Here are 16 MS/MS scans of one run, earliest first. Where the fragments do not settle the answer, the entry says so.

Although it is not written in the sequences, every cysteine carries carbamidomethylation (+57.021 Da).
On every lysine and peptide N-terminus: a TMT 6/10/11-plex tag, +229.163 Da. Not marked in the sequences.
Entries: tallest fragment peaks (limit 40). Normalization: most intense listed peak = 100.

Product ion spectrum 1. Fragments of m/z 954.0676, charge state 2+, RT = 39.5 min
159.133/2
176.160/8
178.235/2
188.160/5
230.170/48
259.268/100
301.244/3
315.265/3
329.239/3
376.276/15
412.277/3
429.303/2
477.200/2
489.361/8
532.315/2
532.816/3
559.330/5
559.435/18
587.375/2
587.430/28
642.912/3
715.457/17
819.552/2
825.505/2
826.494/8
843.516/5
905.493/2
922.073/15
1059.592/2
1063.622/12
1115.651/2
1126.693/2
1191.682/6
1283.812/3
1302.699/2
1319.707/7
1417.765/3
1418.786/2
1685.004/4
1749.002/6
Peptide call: KPYTDQPEIK isolated at M+1 - 0.99
PTMs: only the fixed ones
Monoisotopic mass: 1905.1180 Da
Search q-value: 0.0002
Marked peaks:
159.133/2 <unassigned>
176.160/8 <unassigned>
178.235/2 <unassigned>
188.160/5 <unassigned>
230.170/48 <cleaved tag>
259.268/100 <unassigned>
301.244/3 <unassigned>
315.265/3 <unassigned>
329.239/3 <unassigned>
376.276/15 <y1>
412.277/3 <unassigned>
429.303/2 <unassigned>
477.200/2 <int. PYTD>
489.361/8 <y2>
532.315/2 <b5++>
532.816/3 <b5++ isotope>
559.330/5 <unassigned>
559.435/18 <a1>
587.375/2 <unassigned>
587.430/28 <b1>
642.912/3 <unassigned>
715.457/17 <y4>
819.552/2 <a3>
825.505/2 <y5-H2O>
826.494/8 <y5-NH3>
843.516/5 <y5>
905.493/2 <unassigned>
922.073/15 <unassigned>
1059.592/2 <y7>
1063.622/12 <b5>
1115.651/2 <unassigned>
1126.693/2 <unassigned>
1191.682/6 <b6>
1283.812/3 <unassigned>
1302.699/2 <unassigned>
1319.707/7 <y9>
1417.765/3 <b8>
1418.786/2 <unassigned>
1685.004/4 <unassigned>
1749.002/6 <unassigned>

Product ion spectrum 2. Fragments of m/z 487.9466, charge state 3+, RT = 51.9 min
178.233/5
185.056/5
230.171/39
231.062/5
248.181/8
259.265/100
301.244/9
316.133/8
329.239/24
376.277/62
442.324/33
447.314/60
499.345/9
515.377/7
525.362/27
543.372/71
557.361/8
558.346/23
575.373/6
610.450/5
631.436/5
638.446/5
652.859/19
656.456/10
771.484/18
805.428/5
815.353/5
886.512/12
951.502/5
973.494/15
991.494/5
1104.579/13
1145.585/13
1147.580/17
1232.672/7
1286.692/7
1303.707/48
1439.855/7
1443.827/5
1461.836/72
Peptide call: unknown

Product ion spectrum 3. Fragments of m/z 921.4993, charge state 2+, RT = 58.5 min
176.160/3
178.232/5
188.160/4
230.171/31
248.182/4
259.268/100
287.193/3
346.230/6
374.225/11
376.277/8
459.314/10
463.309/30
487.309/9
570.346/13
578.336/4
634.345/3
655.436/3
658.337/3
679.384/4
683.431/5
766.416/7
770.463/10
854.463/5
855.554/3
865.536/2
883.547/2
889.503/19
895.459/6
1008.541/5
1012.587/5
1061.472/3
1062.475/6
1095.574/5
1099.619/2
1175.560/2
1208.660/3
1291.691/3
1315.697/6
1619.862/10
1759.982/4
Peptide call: GSLM(ox)LSLESTN(deam)SK - 0.99
PTMs: oxidation on M4 and deamidation on N11
Monoisotopic mass: 1840.9858 Da
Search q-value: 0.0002
Marked peaks:
176.160/3 <unassigned>
178.232/5 <unassigned>
188.160/4 <unassigned>
230.171/31 <cleaved tag>
248.182/4 <unassigned>
259.268/100 <unassigned>
287.193/3 <b1>
346.230/6 <a2>
374.225/11 <b2>
376.277/8 <y1>
459.314/10 <a3>
463.309/30 <y2>
487.309/9 <b3>
570.346/13 <b4-CH4SO>
578.336/4 <y3>
634.345/3 <b4>
655.436/3 <unassigned>
658.337/3 <unassigned>
679.384/4 <y4>
683.431/5 <b5-CH4SO>
766.416/7 <y5>
770.463/10 <b6-CH4SO>
854.463/5 <unassigned>
855.554/3 <unassigned>
865.536/2 <unassigned>
883.547/2 <b7-CH4SO>
889.503/19 <p-CH4SO++>
895.459/6 <y6>
1008.541/5 <y7>
1012.587/5 <b8-CH4SO>
1061.472/3 <unassigned>
1062.475/6 <unassigned>
1095.574/5 <y8>
1099.619/2 <b9-CH4SO>
1175.560/2 <unassigned>
1208.660/3 <y9>
1291.691/3 <y10-CH4SO>
1315.697/6 <b11-CH4SO>
1619.862/10 <unassigned>
1759.982/4 <unassigned>

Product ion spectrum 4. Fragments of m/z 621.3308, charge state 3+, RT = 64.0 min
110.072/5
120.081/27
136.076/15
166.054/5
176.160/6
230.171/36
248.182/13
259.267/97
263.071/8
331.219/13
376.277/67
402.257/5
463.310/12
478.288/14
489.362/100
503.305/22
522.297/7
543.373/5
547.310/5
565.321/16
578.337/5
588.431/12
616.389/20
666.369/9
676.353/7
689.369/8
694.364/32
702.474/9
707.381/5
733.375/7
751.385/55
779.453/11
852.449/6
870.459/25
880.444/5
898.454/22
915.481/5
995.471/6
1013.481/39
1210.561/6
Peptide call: TFSEGFN(deam)M(ox)NVIK - 0.99
PTMs: deamidation on N7 and oxidation on M8
Monoisotopic mass: 1860.9697 Da
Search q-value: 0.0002
Marked peaks:
110.072/5 <unassigned>
120.081/27 <imm(F)>
136.076/15 <unassigned>
166.054/5 <unassigned>
176.160/6 <unassigned>
230.171/36 <cleaved tag>
248.182/13 <unassigned>
259.267/97 <unassigned>
263.071/8 <int. N(deam)M(ox)>
331.219/13 <b1>
376.277/67 <y1>
402.257/5 <unassigned>
463.310/12 <unassigned>
478.288/14 <b2>
489.362/100 <y2>
503.305/22 <unassigned>
522.297/7 <unassigned>
543.373/5 <unassigned>
547.310/5 <b3-H2O>
565.321/16 <b3>
578.337/5 <unassigned>
588.431/12 <y3>
616.389/20 <unassigned>
666.369/9 <a4>
676.353/7 <b4-H2O>
689.369/8 <unassigned>
694.364/32 <b4>
702.474/9 <y4>
707.381/5 <unassigned>
733.375/7 <b5-H2O>
751.385/55 <b5>
779.453/11 <unassigned>
852.449/6 <unassigned>
870.459/25 <a6>
880.444/5 <b6-H2O>
898.454/22 <b6>
915.481/5 <unassigned>
995.471/6 <b7-H2O>
1013.481/39 <b7>
1210.561/6 <b9-CH4SO>

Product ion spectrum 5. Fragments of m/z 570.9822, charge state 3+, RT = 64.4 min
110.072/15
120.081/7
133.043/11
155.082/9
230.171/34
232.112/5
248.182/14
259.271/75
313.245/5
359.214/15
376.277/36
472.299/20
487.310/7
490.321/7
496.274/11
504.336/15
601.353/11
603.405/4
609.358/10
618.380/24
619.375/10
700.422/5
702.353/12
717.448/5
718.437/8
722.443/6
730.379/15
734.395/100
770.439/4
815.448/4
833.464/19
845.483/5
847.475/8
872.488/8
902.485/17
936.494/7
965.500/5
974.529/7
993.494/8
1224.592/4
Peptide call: EIFDVCVNQK isolated at M+1 - 0.99
PTMs: only the fixed ones
Monoisotopic mass: 1708.9224 Da
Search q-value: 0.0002
Marked peaks:
110.072/15 <unassigned>
120.081/7 <imm(F)>
133.043/11 <imm(C(cam))>
155.082/9 <unassigned>
230.171/34 <cleaved tag>
232.112/5 <unassigned>
248.182/14 <unassigned>
259.271/75 <unassigned>
313.245/5 <unassigned>
359.214/15 <b1>
376.277/36 <y1>
472.299/20 <b2>
487.310/7 <y2-NH3>
490.321/7 <unassigned>
496.274/11 <unassigned>
504.336/15 <y2>
601.353/11 <b3-H2O>
603.405/4 <unassigned>
609.358/10 <unassigned>
618.380/24 <y3>
619.375/10 <unassigned>
700.422/5 <y4-NH3>
702.353/12 <unassigned>
717.448/5 <y4>
718.437/8 <unassigned>
722.443/6 <unassigned>
730.379/15 <unassigned>
734.395/100 <b4>
770.439/4 <unassigned>
815.448/4 <b5-H2O>
833.464/19 <b5>
845.483/5 <unassigned>
847.475/8 <unassigned>
872.488/8 <unassigned>
902.485/17 <unassigned>
936.494/7 <unassigned>
965.500/5 <a6>
974.529/7 <unassigned>
993.494/8 <b6>
1224.592/4 <unassigned>

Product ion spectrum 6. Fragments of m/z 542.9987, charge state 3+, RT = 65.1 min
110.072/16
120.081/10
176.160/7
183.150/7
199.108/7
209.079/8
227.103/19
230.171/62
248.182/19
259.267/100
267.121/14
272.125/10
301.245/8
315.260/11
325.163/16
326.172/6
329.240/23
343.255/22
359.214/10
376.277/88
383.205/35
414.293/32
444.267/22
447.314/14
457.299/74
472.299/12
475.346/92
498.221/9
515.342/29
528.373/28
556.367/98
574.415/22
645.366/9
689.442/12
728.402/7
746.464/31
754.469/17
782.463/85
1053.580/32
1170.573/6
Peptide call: VQVPEVGDVVK - 0.99
PTMs: only the fixed ones
Monoisotopic mass: 1625.9758 Da
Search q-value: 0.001
Marked peaks:
110.072/16 <unassigned>
120.081/10 <unassigned>
176.160/7 <unassigned>
183.150/7 <unassigned>
199.108/7 <int. PE-CO>
209.079/8 <unassigned>
227.103/19 <int. PE>
230.171/62 <cleaved tag>
248.182/19 <unassigned>
259.267/100 <unassigned>
267.121/14 <unassigned>
272.125/10 <int. VGD>
301.245/8 <a1>
315.260/11 <unassigned>
325.163/16 <unassigned>
326.172/6 <int. VPE>
329.240/23 <b1>
343.255/22 <unassigned>
359.214/10 <unassigned>
376.277/88 <y1>
383.205/35 <unassigned>
414.293/32 <unassigned>
444.267/22 <unassigned>
447.314/14 <unassigned>
457.299/74 <b2>
472.299/12 <unassigned>
475.346/92 <y2>
498.221/9 <int. PEVGD>
515.342/29 <unassigned>
528.373/28 <a3>
556.367/98 <b3>
574.415/22 <y3>
645.366/9 <unassigned>
689.442/12 <y4>
728.402/7 <unassigned>
746.464/31 <y5>
754.469/17 <a5>
782.463/85 <b5>
1053.580/32 <b8>
1170.573/6 <unassigned>

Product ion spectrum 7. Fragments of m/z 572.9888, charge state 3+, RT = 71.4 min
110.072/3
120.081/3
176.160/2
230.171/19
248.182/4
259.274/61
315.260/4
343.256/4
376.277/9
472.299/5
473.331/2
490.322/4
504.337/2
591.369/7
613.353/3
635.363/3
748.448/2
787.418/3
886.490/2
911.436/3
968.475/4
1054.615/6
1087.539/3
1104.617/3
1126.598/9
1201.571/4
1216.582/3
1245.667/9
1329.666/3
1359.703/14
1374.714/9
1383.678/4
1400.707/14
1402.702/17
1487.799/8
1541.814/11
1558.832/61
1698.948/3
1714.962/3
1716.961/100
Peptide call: IEYILQDSGAK with a sodium ion in place of a proton (+21.982 Da) (unlocalised) - 0.40; something unlisted - 0.60
Marked peaks:
110.072/3 <unassigned>
120.081/3 <unassigned>
176.160/2 <unassigned>
230.171/19 <cleaved tag>
248.182/4 <unassigned>
259.274/61 <unassigned>
315.260/4 <a1>
343.256/4 <b1>
376.277/9 <y1>
472.299/5 <b2>
473.331/2 <unassigned>
490.322/4 <unassigned>
504.337/2 <y3>
591.369/7 <y4>
613.353/3 <unassigned>
635.363/3 <b3>
748.448/2 <b4>
787.418/3 <unassigned>
886.490/2 <unassigned>
911.436/3 <unassigned>
968.475/4 <unassigned>
1054.615/6 <unassigned>
1087.539/3 <unassigned>
1104.617/3 <unassigned>
1126.598/9 <b7>
1201.571/4 <unassigned>
1216.582/3 <unassigned>
1245.667/9 <y9>
1329.666/3 <unassigned>
1359.703/14 <unassigned>
1374.714/9 <y10>
1383.678/4 <unassigned>
1400.707/14 <unassigned>
1402.702/17 <unassigned>
1487.799/8 <unassigned>
1541.814/11 <unassigned>
1558.832/61 <unassigned>
1698.948/3 <unassigned>
1714.962/3 <unassigned>
1716.961/100 <p>

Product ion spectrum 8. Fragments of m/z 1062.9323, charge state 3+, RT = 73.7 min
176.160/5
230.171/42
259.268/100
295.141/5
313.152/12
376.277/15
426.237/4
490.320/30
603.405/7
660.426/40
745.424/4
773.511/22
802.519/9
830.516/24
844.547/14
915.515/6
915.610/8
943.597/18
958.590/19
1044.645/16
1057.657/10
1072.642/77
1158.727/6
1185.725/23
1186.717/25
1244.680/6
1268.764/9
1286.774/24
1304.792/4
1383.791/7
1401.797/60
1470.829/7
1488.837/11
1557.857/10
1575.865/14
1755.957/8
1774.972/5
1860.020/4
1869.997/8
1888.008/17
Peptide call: NKELEITN(deam)SSPTNIEVNALGINK - 0.99
PTMs: deamidation on N8
Monoisotopic mass: 3185.7752 Da
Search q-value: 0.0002
Marked peaks:
176.160/5 <unassigned>
230.171/42 <cleaved tag>
259.268/100 <unassigned>
295.141/5 <int. PTN-H2O>
313.152/12 <int. PTN>
376.277/15 <y1>
426.237/4 <int. PTNI>
490.320/30 <y2>
603.405/7 <y3>
660.426/40 <y4>
745.424/4 <unassigned>
773.511/22 <y5>
802.519/9 <a3>
830.516/24 <b3>
844.547/14 <y6>
915.515/6 <unassigned>
915.610/8 <a4>
943.597/18 <b4>
958.590/19 <y7>
1044.645/16 <a5>
1057.657/10 <y8>
1072.642/77 <b5>
1158.727/6 <unassigned>
1185.725/23 <b6>
1186.717/25 <unassigned>
1244.680/6 <unassigned>
1268.764/9 <b7-H2O>
1286.774/24 <b7>
1304.792/4 <unassigned>
1383.791/7 <b8-H2O>
1401.797/60 <b8>
1470.829/7 <b9-H2O>
1488.837/11 <b9>
1557.857/10 <b10-H2O>
1575.865/14 <b10>
1755.957/8 <b12-H2O>
1774.972/5 <unassigned>
1860.020/4 <a13>
1869.997/8 <b13-H2O>
1888.008/17 <b13>

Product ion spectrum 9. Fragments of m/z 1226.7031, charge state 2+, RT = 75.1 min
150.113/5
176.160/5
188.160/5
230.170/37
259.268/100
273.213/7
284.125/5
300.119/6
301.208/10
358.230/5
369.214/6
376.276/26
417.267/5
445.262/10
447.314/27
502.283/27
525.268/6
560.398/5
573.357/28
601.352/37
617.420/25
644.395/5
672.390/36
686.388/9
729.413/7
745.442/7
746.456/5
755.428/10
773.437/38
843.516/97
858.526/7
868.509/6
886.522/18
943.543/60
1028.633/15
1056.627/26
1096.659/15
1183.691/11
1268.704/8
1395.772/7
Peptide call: AGSGVATLGLPDSPGVPEGIAK isolated at M+1 - 0.99
PTMs: only the fixed ones
Monoisotopic mass: 2450.3786 Da
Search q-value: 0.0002
Marked peaks:
150.113/5 <unassigned>
176.160/5 <unassigned>
188.160/5 <unassigned>
230.170/37 <cleaved tag>
259.268/100 <unassigned>
273.213/7 <a1>
284.125/5 <int. PEG>
300.119/6 <int. PDS>
301.208/10 <b1>
358.230/5 <b2>
369.214/6 <unassigned>
376.276/26 <y1>
417.267/5 <a3>
445.262/10 <b3>
447.314/27 <y2>
502.283/27 <b4>
525.268/6 <unassigned>
560.398/5 <y3>
573.357/28 <a5>
601.352/37 <b5>
617.420/25 <y4>
644.395/5 <a6>
672.390/36 <b6>
686.388/9 <unassigned>
729.413/7 <unassigned>
745.442/7 <a7>
746.456/5 <y5>
755.428/10 <b7-H2O>
773.437/38 <b7>
843.516/97 <y6>
858.526/7 <a8>
868.509/6 <b8-H2O>
886.522/18 <b8>
943.543/60 <b9>
1028.633/15 <a10>
1056.627/26 <b10>
1096.659/15 <y9>
1183.691/11 <y10>
1268.704/8 <b12>
1395.772/7 <y12>

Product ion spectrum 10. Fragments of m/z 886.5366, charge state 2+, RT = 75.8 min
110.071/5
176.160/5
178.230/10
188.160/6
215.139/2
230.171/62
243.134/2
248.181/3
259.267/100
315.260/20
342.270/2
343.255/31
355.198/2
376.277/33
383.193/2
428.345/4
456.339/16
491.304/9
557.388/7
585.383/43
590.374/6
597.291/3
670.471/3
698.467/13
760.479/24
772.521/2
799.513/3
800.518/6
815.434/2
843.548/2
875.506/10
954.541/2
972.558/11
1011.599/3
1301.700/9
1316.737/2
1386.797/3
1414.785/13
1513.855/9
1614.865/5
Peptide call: IIEITPN(deam)GIVDK isolated at M+1 - 0.90
PTMs: deamidation on N7
Monoisotopic mass: 1770.0544 Da
Marked peaks:
110.071/5 <unassigned>
176.160/5 <unassigned>
178.230/10 <unassigned>
188.160/6 <unassigned>
215.139/2 <int. IT>
230.171/62 <cleaved tag>
243.134/2 <int. IE>
248.181/3 <unassigned>
259.267/100 <unassigned>
315.260/20 <a1>
342.270/2 <unassigned>
343.255/31 <b1>
355.198/2 <unassigned>
376.277/33 <y1>
383.193/2 <int. PN(deam)GI>
428.345/4 <a2>
456.339/16 <b2>
491.304/9 <y2>
557.388/7 <a3>
585.383/43 <b3>
590.374/6 <y3>
597.291/3 <int. PN(deam)GIVD>
670.471/3 <a4>
698.467/13 <b4>
760.479/24 <y5>
772.521/2 <unassigned>
799.513/3 <b5>
800.518/6 <b5 isotope>
815.434/2 <unassigned>
843.548/2 <unassigned>
875.506/10 <y6>
954.541/2 <y7-H2O>
972.558/11 <y7>
1011.599/3 <b7>
1301.700/9 <unassigned>
1316.737/2 <unassigned>
1386.797/3 <unassigned>
1414.785/13 <unassigned>
1513.855/9 <unassigned>
1614.865/5 <unassigned>

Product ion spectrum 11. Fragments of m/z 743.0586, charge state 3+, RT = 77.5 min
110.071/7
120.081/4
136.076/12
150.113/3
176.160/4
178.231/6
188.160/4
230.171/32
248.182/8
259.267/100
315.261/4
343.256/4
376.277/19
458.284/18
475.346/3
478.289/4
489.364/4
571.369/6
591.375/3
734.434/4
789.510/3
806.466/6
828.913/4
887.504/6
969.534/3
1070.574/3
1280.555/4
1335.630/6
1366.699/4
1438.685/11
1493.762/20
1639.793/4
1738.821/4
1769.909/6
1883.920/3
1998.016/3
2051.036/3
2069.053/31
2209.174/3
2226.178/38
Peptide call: LDIYPYYGSDASAAIK and a sodium ion in place of a proton (+21.982 Da), position not fixed by the fragments - 0.90
Marked peaks:
110.071/7 <unassigned>
120.081/4 <unassigned>
136.076/12 <imm(Y)>
150.113/3 <unassigned>
176.160/4 <unassigned>
178.231/6 <unassigned>
188.160/4 <unassigned>
230.171/32 <cleaved tag>
248.182/8 <unassigned>
259.267/100 <unassigned>
315.261/4 <a1>
343.256/4 <b1>
376.277/19 <y1>
458.284/18 <b2>
475.346/3 <unassigned>
478.289/4 <unassigned>
489.364/4 <y2>
571.369/6 <b3>
591.375/3 <unassigned>
734.434/4 <b4>
789.510/3 <y6>
806.466/6 <unassigned>
828.913/4 <y13++>
887.504/6 <unassigned>
969.534/3 <unassigned>
1070.574/3 <y9>
1280.555/4 <unassigned>
1335.630/6 <unassigned>
1366.699/4 <unassigned>
1438.685/11 <b10>
1493.762/20 <y12>
1639.793/4 <y13-NH3>
1738.821/4 <b14>
1769.909/6 <y14>
1883.920/3 <unassigned>
1998.016/3 <unassigned>
2051.036/3 <unassigned>
2069.053/31 <unassigned>
2209.174/3 <unassigned>
2226.178/38 <unassigned>

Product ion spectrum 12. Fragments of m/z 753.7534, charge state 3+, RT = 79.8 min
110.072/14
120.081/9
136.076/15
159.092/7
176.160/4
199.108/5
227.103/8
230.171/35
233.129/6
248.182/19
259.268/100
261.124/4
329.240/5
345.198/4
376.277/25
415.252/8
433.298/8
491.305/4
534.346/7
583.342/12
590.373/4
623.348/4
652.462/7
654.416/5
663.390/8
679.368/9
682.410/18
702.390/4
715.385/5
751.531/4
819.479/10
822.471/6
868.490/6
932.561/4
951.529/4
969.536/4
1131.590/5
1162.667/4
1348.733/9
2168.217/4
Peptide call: NAPAVWTLN(deam)EIGVETGK isolated at M+1 - 0.80; NAPAVWTLNEIGVETGK isolated at M+2 - 0.10
The 1 Da shift has two readings: isotope or deamidation.
Marked peaks, assuming the first:
110.072/14 <unassigned>
120.081/9 <unassigned>
136.076/15 <unassigned>
159.092/7 <imm(W)>
176.160/4 <unassigned>
199.108/5 <unassigned>
227.103/8 <unassigned>
230.171/35 <cleaved tag>
233.129/6 <unassigned>
248.182/19 <unassigned>
259.268/100 <unassigned>
261.124/4 <unassigned>
329.240/5 <unassigned>
345.198/4 <unassigned>
376.277/25 <y1>
415.252/8 <b2>
433.298/8 <y2>
491.305/4 <unassigned>
534.346/7 <y3>
583.342/12 <b4>
590.373/4 <unassigned>
623.348/4 <unassigned>
652.462/7 <unassigned>
654.416/5 <a5>
663.390/8 <y4>
679.368/9 <unassigned>
682.410/18 <b5>
702.390/4 <unassigned>
715.385/5 <unassigned>
751.531/4 <unassigned>
819.479/10 <y6>
822.471/6 <unassigned>
868.490/6 <b6>
932.561/4 <y7>
951.529/4 <b7-H2O>
969.536/4 <b7>
1131.590/5 <unassigned>
1162.667/4 <unassigned>
1348.733/9 <unassigned>
2168.217/4 <unassigned>

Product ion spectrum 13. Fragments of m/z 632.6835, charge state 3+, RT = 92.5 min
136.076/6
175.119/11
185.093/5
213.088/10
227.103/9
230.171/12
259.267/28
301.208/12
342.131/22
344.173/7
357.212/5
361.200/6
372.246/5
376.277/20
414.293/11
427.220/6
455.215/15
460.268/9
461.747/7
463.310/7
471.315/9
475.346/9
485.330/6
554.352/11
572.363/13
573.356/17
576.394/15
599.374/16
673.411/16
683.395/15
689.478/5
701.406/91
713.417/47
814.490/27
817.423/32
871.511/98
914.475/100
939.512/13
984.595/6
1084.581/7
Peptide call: AALNNPEVEVVAVNDL - 0.85; something unlisted - 0.15
PTMs: only the fixed ones
Monoisotopic mass: 1895.0203 Da
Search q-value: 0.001
Marked peaks:
136.076/6 <unassigned>
175.119/11 <unassigned>
185.093/5 <unassigned>
213.088/10 <unassigned>
227.103/9 <unassigned>
230.171/12 <cleaved tag>
259.267/28 <unassigned>
301.208/12 <b1>
342.131/22 <unassigned>
344.173/7 <unassigned>
357.212/5 <unassigned>
361.200/6 <unassigned>
372.246/5 <b2>
376.277/20 <unassigned>
414.293/11 <unassigned>
427.220/6 <unassigned>
455.215/15 <unassigned>
460.268/9 <unassigned>
461.747/7 <unassigned>
463.310/7 <unassigned>
471.315/9 <unassigned>
475.346/9 <unassigned>
485.330/6 <b3>
554.352/11 <unassigned>
572.363/13 <unassigned>
573.356/17 <unassigned>
576.394/15 <unassigned>
599.374/16 <b4>
673.411/16 <unassigned>
683.395/15 <unassigned>
689.478/5 <unassigned>
701.406/91 <unassigned>
713.417/47 <b5>
814.490/27 <unassigned>
817.423/32 <unassigned>
871.511/98 <unassigned>
914.475/100 <unassigned>
939.512/13 <b7>
984.595/6 <unassigned>
1084.581/7 <unassigned>

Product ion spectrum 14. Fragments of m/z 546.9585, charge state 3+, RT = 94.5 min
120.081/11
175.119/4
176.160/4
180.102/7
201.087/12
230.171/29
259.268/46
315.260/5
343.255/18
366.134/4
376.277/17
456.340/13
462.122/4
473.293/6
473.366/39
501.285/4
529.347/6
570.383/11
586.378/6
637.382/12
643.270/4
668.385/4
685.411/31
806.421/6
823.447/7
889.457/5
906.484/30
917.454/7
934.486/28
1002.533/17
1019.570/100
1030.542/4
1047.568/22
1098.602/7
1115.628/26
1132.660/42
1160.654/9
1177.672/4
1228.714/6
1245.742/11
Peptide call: LLNDPQLILM(ox)EA plus an aluminium ion in place of three protons (+23.958 Da), site not determined - 0.90
Marked peaks:
120.081/11 <unassigned>
175.119/4 <unassigned>
176.160/4 <unassigned>
180.102/7 <unassigned>
201.087/12 <y2-H2O>
230.171/29 <cleaved tag>
259.268/46 <unassigned>
315.260/5 <a1>
343.255/18 <b1>
366.134/4 <y3>
376.277/17 <unassigned>
456.340/13 <b2>
462.122/4 <unassigned>
473.293/6 <unassigned>
473.366/39 <unassigned>
501.285/4 <unassigned>
529.347/6 <unassigned>
570.383/11 <b3>
586.378/6 <unassigned>
637.382/12 <unassigned>
643.270/4 <unassigned>
668.385/4 <unassigned>
685.411/31 <unassigned>
806.421/6 <b5>
823.447/7 <unassigned>
889.457/5 <unassigned>
906.484/30 <a6>
917.454/7 <b6-NH3>
934.486/28 <b6>
1002.533/17 <unassigned>
1019.570/100 <a7>
1030.542/4 <b7-NH3>
1047.568/22 <b7>
1098.602/7 <unassigned>
1115.628/26 <unassigned>
1132.660/42 <a8>
1160.654/9 <b8>
1177.672/4 <unassigned>
1228.714/6 <unassigned>
1245.742/11 <unassigned>

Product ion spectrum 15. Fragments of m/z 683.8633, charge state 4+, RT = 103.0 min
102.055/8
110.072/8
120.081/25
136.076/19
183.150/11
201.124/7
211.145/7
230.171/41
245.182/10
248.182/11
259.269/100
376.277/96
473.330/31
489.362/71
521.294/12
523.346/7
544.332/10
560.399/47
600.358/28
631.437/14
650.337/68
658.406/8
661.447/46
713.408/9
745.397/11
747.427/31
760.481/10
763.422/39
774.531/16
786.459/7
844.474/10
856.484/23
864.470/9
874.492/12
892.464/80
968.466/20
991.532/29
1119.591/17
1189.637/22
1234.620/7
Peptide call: AGYEIEVQDM(ox)DFNSLITALK isolated at M+1 - 0.95
PTMs: oxidation on M10
Monoisotopic mass: 2730.4192 Da
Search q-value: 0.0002
Marked peaks:
102.055/8 <imm(E)>
110.072/8 <unassigned>
120.081/25 <imm(F)>
136.076/19 <imm(Y)>
183.150/11 <unassigned>
201.124/7 <int. SL>
211.145/7 <unassigned>
230.171/41 <cleaved tag>
245.182/10 <y2++>
248.182/11 <unassigned>
259.269/100 <unassigned>
376.277/96 <y1>
473.330/31 <unassigned>
489.362/71 <y2>
521.294/12 <b3>
523.346/7 <unassigned>
544.332/10 <unassigned>
560.399/47 <y3>
600.358/28 <unassigned>
631.437/14 <unassigned>
650.337/68 <b4>
658.406/8 <unassigned>
661.447/46 <y4>
713.408/9 <unassigned>
745.397/11 <unassigned>
747.427/31 <unassigned>
760.481/10 <unassigned>
763.422/39 <b5>
774.531/16 <y5>
786.459/7 <unassigned>
844.474/10 <unassigned>
856.484/23 <unassigned>
864.470/9 <a6>
874.492/12 <unassigned>
892.464/80 <b6>
968.466/20 <unassigned>
991.532/29 <b7>
1119.591/17 <b8>
1189.637/22 <unassigned>
1234.620/7 <b9>

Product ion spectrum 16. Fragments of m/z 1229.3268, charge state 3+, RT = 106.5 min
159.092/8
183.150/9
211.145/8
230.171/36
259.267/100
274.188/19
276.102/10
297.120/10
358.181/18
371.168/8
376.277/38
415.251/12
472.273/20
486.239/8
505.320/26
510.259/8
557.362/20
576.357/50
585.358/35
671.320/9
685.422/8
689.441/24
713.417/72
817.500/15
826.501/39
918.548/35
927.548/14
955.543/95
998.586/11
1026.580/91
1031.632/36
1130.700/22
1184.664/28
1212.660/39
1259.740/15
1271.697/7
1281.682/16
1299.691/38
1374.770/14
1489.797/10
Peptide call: GQGIQLEAWSPLM(ox)QGQLLDN(deam)EVLTQIAEK isolated at M+1 - 0.90
PTMs: oxidation on M13 and deamidation on N20
Monoisotopic mass: 3683.9486 Da
Marked peaks:
159.092/8 <imm(W)>
183.150/9 <int. PL-CO>
211.145/8 <int. PL>
230.171/36 <cleaved tag>
259.267/100 <unassigned>
274.188/19 <unassigned>
276.102/10 <int. M(ox)Q>
297.120/10 <unassigned>
358.181/18 <int. PLM(ox)>
371.168/8 <unassigned>
376.277/38 <y1>
415.251/12 <b2>
472.273/20 <b3>
486.239/8 <int. PLM(ox)Q>
505.320/26 <y2>
510.259/8 <unassigned>
557.362/20 <a4>
576.357/50 <y3>
585.358/35 <b4>
671.320/9 <int. PLM(ox)QGQ>
685.422/8 <a5>
689.441/24 <y4>
713.417/72 <b5>
817.500/15 <y5>
826.501/39 <b6>
918.548/35 <y6>
927.548/14 <a7>
955.543/95 <b7>
998.586/11 <a8>
1026.580/91 <b8>
1031.632/36 <y7>
1130.700/22 <y8>
1184.664/28 <a9>
1212.660/39 <b9>
1259.740/15 <y9>
1271.697/7 <a10>
1281.682/16 <b10-H2O>
1299.691/38 <b10>
1374.770/14 <y10>
1489.797/10 <y11>

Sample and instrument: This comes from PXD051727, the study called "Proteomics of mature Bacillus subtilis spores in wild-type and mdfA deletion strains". Derived from Bacillus subtilis PY79. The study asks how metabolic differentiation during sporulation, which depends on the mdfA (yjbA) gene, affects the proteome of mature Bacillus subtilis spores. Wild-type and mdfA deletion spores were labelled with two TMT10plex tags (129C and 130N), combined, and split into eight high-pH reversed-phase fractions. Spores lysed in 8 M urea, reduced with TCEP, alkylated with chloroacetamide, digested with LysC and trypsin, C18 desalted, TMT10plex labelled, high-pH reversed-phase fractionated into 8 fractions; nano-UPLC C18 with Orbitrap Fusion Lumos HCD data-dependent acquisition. Experimental condition: strain: PY79; material: mature spores; extract: high pH reversed-phase peptide fraction; fraction: 4. Digestion of the proteins employed trypsin.